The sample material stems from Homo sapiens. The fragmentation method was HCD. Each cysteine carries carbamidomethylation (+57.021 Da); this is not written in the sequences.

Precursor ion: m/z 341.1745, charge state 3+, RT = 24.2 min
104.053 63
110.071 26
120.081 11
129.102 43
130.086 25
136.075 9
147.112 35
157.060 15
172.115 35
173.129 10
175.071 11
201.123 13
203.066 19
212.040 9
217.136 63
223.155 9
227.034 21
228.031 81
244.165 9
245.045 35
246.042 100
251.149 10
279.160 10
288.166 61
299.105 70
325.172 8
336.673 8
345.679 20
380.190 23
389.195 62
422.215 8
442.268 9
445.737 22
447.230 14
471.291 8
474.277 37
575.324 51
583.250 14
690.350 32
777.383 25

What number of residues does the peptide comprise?
It contains 9 residues.

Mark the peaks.
147.112 y1, 474.277 y4, 575.324 y5, 288.166 y5^2, 690.350 y6, 345.679 y6^2, 777.383 y7, 389.195 y7^2, 445.737 y8^2, 129.102 y1-18, 130.086 y1-17, 279.160 y5-18^2, 336.673 y6-18^2, 380.190 y7-18^2, 217.136 a2, 173.129 internal-LS-28, 175.071 internal-SD-28, 201.123 internal-LS, 203.066 internal-SD, 104.053 immonium M

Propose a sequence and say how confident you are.
MLSDTGNRK
Estimated confidence: 99%
Could also be: none close

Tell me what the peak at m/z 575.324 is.
You are looking at y5 at m/z 575.324, which corresponds to the last 5 residues (TGNRK), charge 1+.

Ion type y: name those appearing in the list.
y1, y4, y5, y6, y7 and y8.

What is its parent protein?
Protein S100-A16 (S100A16, Q96FQ6), residues 49 to 57.

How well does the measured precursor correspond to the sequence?
Using the theoretical m/z of 341.1747, one obtains an error of -0.5 ppm.